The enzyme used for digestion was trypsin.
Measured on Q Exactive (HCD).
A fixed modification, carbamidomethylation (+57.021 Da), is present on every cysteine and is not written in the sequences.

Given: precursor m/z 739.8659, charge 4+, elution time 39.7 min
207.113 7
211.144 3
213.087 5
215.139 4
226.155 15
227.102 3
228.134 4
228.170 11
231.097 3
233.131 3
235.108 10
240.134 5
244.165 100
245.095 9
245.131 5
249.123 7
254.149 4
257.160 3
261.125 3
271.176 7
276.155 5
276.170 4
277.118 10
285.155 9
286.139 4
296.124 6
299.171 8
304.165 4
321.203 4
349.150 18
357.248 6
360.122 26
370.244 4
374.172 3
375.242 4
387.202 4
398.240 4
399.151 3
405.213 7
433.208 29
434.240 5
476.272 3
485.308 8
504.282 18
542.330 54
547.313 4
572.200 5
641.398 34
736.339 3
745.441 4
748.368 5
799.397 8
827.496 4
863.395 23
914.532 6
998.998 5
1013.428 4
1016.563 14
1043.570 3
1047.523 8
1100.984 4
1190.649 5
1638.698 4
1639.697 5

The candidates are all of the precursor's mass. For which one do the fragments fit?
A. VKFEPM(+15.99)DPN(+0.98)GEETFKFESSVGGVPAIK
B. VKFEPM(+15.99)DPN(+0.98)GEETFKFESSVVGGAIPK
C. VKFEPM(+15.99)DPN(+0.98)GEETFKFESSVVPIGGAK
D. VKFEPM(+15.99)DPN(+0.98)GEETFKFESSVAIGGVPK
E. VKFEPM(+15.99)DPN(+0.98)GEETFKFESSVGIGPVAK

Chosen: B (VKFEPM(+15.99)DPN(+0.98)GEETFKFESSVVGGAIPK). Looking at matched b and y ions, we get 14 for A, 18 for B, 15 for C, 15 for D and 14 for E.

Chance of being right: 90%
Annotation: 244.165 is y2; 357.248 is y3; 485.308 is y5; 542.330 is y6; 641.398 is y7; 321.203 is y7^2; 827.496 is y9; 914.532 is y10; 1043.570 is y11; 1190.649 is y12; 998.998 is y19^2; 1047.523 is y20^2; 228.170 is b2; 375.242 is b3; 504.282 is b4; 748.368 is b6; 863.395 is b7; 1638.698 is b14; 226.155 is y2-H2O; 211.144 is b2-NH3; 799.397 is b7-CH4SO; 213.087 is internal DP; 227.102 is internal EP; 231.097 is internal ET; 245.095 is internal PM(+15.99); 249.123 is internal TF; 276.170 is internal KF; 277.118 is internal FE; 285.155 is internal VGGA; 299.171 is internal GGAI; 360.122 is internal PM(+15.99)D; 374.172 is internal FEP; 387.202 is internal KFE-H2O; 399.151 is internal PN(+0.98)GE; 405.213 is internal KFE; 572.200 is internal PM(+15.99)DPN(+0.98); 1639.697 is b14+i